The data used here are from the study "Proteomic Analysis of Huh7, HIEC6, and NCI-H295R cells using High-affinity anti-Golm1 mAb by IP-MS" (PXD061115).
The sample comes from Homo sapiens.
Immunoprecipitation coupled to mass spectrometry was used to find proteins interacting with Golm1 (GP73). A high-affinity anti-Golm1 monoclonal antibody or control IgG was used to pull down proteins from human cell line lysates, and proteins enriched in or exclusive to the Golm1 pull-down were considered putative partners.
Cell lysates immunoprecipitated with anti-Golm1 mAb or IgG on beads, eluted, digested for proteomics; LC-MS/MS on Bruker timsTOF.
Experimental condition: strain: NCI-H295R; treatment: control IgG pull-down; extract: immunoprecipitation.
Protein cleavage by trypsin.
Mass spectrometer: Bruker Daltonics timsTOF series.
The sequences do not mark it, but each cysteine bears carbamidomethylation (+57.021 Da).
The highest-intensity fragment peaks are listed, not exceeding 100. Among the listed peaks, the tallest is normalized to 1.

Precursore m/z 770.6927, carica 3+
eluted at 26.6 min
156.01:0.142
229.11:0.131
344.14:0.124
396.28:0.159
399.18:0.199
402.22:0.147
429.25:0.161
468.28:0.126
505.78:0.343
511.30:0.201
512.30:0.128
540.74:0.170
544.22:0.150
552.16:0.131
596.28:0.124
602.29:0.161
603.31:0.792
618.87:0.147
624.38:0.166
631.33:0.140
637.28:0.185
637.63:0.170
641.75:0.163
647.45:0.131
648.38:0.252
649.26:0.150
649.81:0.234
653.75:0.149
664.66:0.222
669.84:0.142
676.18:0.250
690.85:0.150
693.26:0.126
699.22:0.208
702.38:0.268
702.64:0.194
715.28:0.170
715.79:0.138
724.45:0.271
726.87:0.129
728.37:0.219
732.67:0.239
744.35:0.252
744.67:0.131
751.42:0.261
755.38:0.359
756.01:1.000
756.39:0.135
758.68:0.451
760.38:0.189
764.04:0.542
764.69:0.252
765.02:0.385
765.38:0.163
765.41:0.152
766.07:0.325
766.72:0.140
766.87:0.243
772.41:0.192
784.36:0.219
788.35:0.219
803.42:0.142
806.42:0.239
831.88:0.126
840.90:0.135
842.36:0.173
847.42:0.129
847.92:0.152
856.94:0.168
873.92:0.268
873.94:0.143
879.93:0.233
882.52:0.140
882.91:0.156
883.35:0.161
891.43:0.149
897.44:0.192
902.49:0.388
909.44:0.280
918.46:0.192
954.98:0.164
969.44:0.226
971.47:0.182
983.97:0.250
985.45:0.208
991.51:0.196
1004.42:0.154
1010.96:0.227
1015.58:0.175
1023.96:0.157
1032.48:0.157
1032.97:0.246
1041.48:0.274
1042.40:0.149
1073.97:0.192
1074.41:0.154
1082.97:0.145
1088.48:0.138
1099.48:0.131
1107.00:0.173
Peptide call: unidentified
Measured neutral mass: 2309.056 Da